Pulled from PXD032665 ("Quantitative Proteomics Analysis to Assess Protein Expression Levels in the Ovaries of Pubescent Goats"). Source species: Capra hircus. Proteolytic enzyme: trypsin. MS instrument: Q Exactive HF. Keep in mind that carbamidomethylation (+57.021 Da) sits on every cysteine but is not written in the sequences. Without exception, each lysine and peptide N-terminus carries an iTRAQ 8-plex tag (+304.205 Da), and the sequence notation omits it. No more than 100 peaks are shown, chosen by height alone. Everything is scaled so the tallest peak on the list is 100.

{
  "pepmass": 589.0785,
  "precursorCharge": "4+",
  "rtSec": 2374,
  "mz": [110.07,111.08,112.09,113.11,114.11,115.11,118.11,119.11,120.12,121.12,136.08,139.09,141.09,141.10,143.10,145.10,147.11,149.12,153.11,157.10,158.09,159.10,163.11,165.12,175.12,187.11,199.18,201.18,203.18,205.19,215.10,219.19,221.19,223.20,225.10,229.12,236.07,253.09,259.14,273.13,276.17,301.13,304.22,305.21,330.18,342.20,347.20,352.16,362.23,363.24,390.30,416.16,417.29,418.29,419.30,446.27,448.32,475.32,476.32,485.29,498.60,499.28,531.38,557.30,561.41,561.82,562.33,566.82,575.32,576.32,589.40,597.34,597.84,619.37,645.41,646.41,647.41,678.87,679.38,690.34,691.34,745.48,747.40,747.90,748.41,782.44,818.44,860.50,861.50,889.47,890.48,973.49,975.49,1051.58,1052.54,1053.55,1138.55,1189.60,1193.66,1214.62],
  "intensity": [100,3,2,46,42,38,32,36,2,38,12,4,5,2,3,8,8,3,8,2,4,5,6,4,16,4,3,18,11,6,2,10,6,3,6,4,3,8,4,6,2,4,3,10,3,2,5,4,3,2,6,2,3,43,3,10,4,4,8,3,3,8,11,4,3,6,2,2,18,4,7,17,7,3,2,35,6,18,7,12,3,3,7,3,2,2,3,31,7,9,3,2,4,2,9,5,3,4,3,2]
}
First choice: LIDVDHYAKDEVATR 99%
Modified residues: only the fixed ones | Formula: C90[13C]14H169N27[15N]2O32 | Calculated monoisotopic mass: 2352.2899 Da | Precursor mass error: -2.1 ppm | Bonds covered: 14 of 14 | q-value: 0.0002 | Order taken from the database: none
Peak annotations: [(175.12, "y1"), (276.17, "y2"), (347.20, "y3"), (446.27, "y4"), (575.32, "y5"), (690.34, "y6"), (561.82, "y7^2+"), (1193.66, "y8"), (597.34, "y8^2+"), (678.87, "y9^2+"), (747.40, "y10^2+"), (498.60, "y10^3+"), (418.29, "b1"), (531.38, "b2"), (646.41, "b3"), (745.48, "b4"), (860.50, "b5"), (499.28, "b6^2+"), (158.09, "y1-17"), (259.14, "y2-17"), (330.18, "y3-17"), (557.30, "y5-18"), (390.30, "a1"), (187.11, "DV-28 internal"), (215.10, "DV internal"), (225.10, "DH-28 internal"), (229.12, "ID internal"), (253.09, "DH internal"), (273.13, "HY-28 internal"), (301.13, "HY internal"), (352.16, "VDH internal"), (416.16, "DHY internal"), (619.37, "AKD internal"), (748.41, "AKDE internal"), (782.44, "YAKD internal"), (110.07, "immonium H"), (112.09, "immonium R-17"), (136.08, "immonium Y"), (305.21, "tag ion"), (113.11, "tag reporter"), (114.11, "tag reporter"), (115.11, "tag reporter"), (118.11, "tag reporter"), (119.11, "tag reporter"), (120.12, "tag reporter"), (121.12, "tag reporter"), (111.08, "immonium H M+1"), (576.32, "y5 M+1"), (597.84, "y8^2+ M+1"), (647.41, "b3 M+1"), (679.38, "y9^2+ M+1"), (691.34, "y6 M+1"), (747.90, "y10^2+ M+1"), (861.50, "b5 M+1")]